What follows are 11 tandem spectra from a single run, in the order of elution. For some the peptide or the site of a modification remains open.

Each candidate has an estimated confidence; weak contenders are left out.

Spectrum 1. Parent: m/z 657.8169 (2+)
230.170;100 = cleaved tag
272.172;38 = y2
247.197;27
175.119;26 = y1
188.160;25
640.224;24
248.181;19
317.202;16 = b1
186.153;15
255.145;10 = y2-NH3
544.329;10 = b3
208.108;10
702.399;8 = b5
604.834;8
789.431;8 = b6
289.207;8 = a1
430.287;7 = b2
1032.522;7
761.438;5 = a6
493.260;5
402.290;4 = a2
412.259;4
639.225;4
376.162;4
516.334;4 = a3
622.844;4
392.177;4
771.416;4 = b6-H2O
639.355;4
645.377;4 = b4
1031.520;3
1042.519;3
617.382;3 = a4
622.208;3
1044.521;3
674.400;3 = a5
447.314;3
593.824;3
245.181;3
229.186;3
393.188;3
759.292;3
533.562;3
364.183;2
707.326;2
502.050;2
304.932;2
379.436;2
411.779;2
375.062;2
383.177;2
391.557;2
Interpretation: [TMT6plex]-SLNTGSSS[Phospho]PR
How sure: fairly confident
Molecular formula: C47[13C]4H89N15[15N]O22P

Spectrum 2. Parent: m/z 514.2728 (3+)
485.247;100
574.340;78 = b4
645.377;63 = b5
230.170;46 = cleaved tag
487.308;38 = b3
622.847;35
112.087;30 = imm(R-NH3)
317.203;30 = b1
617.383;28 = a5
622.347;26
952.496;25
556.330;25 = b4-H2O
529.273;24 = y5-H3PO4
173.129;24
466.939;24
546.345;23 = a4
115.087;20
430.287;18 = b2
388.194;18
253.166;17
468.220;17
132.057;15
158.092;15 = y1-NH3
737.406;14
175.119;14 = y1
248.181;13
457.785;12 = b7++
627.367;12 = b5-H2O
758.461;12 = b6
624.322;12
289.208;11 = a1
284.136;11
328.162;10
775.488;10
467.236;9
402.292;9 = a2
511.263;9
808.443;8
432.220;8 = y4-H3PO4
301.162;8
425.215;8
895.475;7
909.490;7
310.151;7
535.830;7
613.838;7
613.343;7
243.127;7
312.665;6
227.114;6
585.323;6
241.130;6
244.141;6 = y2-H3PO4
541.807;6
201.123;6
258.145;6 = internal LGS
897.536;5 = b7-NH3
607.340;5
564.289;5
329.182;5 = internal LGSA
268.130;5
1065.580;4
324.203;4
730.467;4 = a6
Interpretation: [TMT6plex]-SLGSALRPSTS[Phospho]R
How sure: fairly confident
Next best: [TMT6plex]-SLGSALRPS[Phospho]TSR [doubtful]; [TMT6plex]-SLGSALRPST[Phospho]SR [doubtful]
These differ only in where the modification sits.
Molecular formula: C58[13C]4H111N19[15N]O23P

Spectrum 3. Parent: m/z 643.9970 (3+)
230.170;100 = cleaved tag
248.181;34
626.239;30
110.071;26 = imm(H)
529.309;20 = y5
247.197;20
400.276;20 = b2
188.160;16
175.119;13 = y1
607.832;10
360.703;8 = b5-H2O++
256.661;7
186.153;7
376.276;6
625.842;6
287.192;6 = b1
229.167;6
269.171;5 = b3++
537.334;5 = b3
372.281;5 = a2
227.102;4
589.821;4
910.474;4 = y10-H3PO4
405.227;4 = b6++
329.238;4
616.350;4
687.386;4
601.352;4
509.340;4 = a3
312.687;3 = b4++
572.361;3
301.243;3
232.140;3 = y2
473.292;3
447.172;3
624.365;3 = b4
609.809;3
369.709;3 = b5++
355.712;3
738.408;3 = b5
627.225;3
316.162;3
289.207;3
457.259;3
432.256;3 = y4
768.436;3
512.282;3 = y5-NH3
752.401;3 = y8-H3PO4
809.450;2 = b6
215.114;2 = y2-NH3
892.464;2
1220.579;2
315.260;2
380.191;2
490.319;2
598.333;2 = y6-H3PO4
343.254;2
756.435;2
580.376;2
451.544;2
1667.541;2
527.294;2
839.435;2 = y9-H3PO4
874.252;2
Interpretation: [TMT6plex]-GLHSNAIASPGS[Phospho]PSLGR
How sure: leaning
Next best: [TMT6plex]-GLHSNAIAS[Phospho]PGSPSLGR [doubtful]
These differ only in where the modification sits.

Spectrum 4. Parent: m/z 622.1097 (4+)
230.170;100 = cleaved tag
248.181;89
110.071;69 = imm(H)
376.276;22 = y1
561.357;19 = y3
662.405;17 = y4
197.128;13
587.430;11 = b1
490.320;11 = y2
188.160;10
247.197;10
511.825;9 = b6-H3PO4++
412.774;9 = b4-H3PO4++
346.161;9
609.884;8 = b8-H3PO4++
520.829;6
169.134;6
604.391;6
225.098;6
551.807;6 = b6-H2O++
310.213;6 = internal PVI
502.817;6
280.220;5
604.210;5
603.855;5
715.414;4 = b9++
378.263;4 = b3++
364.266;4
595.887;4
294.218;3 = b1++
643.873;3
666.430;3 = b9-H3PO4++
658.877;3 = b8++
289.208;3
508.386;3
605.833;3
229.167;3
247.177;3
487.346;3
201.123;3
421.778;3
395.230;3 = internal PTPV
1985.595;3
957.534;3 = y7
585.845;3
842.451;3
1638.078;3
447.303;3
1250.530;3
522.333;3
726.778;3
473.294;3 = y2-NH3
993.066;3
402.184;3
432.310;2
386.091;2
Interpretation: [TMT6plex]-K[TMT6plex]PAS[Phospho]PTPVIVASHTANK[TMT6plex]
How sure: leaning
Next best: [TMT6plex]-K[TMT6plex]PASPT[Phospho]PVIVASHTANK[TMT6plex] [doubtful]
These differ only in where the modification sits.

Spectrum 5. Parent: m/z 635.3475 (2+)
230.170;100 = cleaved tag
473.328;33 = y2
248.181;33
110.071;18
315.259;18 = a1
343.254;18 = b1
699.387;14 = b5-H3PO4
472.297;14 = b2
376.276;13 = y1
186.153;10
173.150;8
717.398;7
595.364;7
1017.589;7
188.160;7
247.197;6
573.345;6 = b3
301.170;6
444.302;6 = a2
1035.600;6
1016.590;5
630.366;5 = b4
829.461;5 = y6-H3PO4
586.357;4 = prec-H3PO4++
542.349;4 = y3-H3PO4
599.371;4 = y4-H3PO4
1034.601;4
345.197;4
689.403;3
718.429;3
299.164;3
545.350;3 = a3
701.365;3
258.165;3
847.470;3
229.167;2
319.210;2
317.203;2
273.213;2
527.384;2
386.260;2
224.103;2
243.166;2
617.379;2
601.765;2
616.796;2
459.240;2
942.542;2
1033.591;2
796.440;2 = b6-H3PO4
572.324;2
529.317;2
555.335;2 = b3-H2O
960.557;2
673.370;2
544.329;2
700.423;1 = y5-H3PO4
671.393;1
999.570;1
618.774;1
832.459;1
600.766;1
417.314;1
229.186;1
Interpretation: [TMT6plex]-IETGS[Phospho]PK[TMT6plex]
How sure: confident
Molecular formula: C47[13C]8H95N10[15N]2O19P

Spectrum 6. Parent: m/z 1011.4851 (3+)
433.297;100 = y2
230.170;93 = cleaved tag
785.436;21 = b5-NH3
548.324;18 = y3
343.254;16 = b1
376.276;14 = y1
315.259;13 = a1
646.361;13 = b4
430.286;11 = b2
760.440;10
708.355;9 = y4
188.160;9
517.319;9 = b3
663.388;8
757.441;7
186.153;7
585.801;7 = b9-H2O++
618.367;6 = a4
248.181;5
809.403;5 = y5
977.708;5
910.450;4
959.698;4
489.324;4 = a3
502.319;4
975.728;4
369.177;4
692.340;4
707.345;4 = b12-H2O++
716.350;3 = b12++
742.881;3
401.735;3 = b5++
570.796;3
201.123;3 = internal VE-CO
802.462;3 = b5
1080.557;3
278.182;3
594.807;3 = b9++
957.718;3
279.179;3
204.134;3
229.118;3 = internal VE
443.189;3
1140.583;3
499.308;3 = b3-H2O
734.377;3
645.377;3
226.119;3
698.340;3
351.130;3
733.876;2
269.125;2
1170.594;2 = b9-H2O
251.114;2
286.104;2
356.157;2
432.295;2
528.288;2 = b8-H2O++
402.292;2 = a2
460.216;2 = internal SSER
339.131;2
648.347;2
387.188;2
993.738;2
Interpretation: [TMT6plex]-LSSERPSSDGEGVVENGIT[Phospho]TC[Carbamidomethyl]N[Deamidated]GK[TMT6plex]
How sure: fairly confident
Molecular formula: C115[13C]8H205N32[15N]2O50PS

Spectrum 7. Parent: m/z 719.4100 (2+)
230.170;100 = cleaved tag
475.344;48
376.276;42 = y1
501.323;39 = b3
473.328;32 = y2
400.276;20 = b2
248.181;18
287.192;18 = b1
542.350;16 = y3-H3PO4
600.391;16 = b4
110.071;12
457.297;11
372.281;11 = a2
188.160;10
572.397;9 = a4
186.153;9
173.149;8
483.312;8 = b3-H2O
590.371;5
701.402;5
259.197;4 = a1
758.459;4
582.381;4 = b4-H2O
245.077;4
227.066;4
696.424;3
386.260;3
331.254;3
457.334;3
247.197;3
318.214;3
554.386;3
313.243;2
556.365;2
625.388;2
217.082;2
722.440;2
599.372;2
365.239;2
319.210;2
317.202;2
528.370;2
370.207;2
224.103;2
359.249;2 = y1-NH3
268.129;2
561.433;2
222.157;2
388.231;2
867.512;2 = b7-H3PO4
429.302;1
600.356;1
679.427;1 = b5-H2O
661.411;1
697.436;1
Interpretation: [TMT6plex]-GLTVPTS[Phospho]PK[TMT6plex]
How sure: leaning
Next best: [TMT6plex]-GLTVPT[Phospho]SPK[TMT6plex] [doubtful]
These differ only in where the modification sits.

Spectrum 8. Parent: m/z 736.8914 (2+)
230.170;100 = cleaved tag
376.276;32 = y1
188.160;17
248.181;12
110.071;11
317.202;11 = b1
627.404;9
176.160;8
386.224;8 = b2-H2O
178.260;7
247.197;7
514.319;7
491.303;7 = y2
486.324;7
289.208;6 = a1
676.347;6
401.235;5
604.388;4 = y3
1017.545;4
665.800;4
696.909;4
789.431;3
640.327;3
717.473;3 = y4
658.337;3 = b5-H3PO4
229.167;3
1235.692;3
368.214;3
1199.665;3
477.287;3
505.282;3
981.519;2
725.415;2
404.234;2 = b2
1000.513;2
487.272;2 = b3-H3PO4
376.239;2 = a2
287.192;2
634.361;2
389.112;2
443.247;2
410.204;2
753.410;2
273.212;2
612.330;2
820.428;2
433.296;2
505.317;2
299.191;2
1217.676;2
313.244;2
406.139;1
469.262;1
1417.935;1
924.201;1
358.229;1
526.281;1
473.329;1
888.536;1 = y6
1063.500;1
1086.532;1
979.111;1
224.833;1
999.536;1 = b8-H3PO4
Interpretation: [TMT6plex]-SST[Phospho]GNLLDK[TMT6plex]
How sure: fairly confident
Next best: [TMT6plex]-SS[Phospho]TGNLLDK[TMT6plex] [doubtful]
These differ only in where the modification sits.
Molecular formula: C54[13C]8H108N13[15N]2O23P

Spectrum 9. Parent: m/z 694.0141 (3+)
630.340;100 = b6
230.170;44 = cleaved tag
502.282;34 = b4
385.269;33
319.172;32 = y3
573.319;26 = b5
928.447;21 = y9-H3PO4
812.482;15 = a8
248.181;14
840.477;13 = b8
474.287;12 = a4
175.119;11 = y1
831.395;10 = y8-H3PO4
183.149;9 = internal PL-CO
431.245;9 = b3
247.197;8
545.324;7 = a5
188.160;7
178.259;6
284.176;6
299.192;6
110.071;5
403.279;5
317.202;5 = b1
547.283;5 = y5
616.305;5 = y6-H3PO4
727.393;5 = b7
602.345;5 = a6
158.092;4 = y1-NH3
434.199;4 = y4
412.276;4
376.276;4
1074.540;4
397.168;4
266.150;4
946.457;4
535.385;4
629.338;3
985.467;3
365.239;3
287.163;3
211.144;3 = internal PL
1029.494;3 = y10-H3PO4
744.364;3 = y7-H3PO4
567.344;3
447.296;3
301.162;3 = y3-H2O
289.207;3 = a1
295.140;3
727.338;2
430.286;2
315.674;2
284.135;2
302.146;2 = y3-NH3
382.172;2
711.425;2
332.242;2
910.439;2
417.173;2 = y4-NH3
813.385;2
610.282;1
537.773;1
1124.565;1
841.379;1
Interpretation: [TMT6plex]-SGGAAGPLLTPSQS[Phospho]LDGSR
How sure: fairly confident
Next best: [TMT6plex]-SGGAAGPLLT[Phospho]PSQSLDGSR [doubtful]; [TMT6plex]-SGGAAGPLLTPS[Phospho]QSLDGSR [doubtful]
These differ only in where the modification sits.
Molecular formula: C81[13C]4H144N24[15N]O33P

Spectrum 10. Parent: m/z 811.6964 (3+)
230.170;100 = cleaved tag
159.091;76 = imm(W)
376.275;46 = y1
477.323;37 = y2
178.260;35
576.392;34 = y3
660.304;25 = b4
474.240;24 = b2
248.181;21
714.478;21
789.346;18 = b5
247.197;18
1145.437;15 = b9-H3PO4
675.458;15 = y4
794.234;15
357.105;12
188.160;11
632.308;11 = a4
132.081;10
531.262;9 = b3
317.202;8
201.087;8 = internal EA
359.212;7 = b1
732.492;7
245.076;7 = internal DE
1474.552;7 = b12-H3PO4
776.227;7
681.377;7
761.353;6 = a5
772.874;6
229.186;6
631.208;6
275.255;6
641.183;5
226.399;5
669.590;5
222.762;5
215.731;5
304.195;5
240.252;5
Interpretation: [TMT6plex]-EDGEEGS[Phospho]DDEAEWVVTK[TMT6plex]
How sure: confident
Molecular formula: C94[13C]8H156N21[15N]2O43P

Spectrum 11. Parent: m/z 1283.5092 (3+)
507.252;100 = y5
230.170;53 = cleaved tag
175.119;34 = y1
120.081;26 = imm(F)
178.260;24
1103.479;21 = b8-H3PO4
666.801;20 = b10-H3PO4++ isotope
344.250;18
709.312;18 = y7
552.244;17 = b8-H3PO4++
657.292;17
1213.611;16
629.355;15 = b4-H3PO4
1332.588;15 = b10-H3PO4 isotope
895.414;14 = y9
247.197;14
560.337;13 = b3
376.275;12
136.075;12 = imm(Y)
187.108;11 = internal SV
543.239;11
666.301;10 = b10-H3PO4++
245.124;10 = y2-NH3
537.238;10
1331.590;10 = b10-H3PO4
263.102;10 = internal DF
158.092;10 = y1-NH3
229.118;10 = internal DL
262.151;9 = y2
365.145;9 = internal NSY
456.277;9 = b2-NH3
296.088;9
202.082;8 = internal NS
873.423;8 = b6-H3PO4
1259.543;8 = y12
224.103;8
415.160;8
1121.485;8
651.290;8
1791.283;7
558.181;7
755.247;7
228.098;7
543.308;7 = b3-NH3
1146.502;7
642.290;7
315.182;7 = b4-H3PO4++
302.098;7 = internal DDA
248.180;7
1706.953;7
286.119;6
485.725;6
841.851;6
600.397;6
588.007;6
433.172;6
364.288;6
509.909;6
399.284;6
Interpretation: [TMT6plex]-RSSS[Phospho]EDDDLDVES[Phospho]DFDDASINSYSVSDGSTSR selected as M+2
How sure: tentative
Next best: [TMT6plex]-RSSS[Phospho]EDDDLDVESDFDDAS[Phospho]INSYSVSDGSTSR selected as M+2 [doubtful]
These differ only in where the modification sits.

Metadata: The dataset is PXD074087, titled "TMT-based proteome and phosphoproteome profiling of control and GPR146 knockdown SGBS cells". Taxonomy: Homo sapiens. The study asks how the orphan receptor GPR146 shapes protein abundance and phosphorylation signalling in human SGBS preadipocytes. Control and GPR146 knockdown cells (three replicates each) were multiplexed with TMT6plex and analysed as total proteome input and as TiO2-enriched phosphopeptides, each fractionated by high-pH reversed phase. Urea lysis, TCEP/chloroacetamide, Lys-C/trypsin digestion, HLB desalting; TiO2 phosphopeptide enrichment; TMT6plex labelling, pooling, high-pH RP fractionation; nLC1000 with 50 cm EasySpray C18, 70 min gradient, Orbitrap Fusion Lumos DDA positive mode, HCD. Sample details: strain: SGBS; material: preadipocyte cells; extract: TiO2-enriched phosphopeptides; multiplexed conditions: control and GPR146 knockdown, 3 replicates each. The proteins underwent trypsin digestion. Fragmentation: HCD; instrument: Orbitrap Fusion Lumos.